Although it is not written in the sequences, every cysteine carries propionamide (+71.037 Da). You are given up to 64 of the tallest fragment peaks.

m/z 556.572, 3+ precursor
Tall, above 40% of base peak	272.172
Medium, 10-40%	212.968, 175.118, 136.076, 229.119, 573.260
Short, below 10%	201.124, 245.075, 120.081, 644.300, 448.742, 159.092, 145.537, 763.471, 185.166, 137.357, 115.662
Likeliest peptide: VEAWYMDEAADDPR (90%)
Modifications: none
Molecular formula: C72H102N18O26S
Calculated monoisotopic mass: 1666.6933 Da
Intensity explained: 75%
Observed mass: 1666.694 Da
Order not fixed by the main ion series: V1-E2, A3-E8, A10-D12
Fragment annotation:
136.076,immonium Y
159.092,immonium W
175.118,y1
201.124,a2
229.119,b2
245.075,internal DE
272.172,y2
573.260,y5
644.300,y6

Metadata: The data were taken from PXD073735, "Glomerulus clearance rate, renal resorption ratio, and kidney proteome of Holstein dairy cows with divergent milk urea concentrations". The specimen is from Bos taurus. Sample details: strain: German Holstein; material: kidney cortex and medulla; medium: total mixed ration, 15% crude protein. The sample was digested using trypsin. The experiment used Q Exactive HF as its mass spectrometer.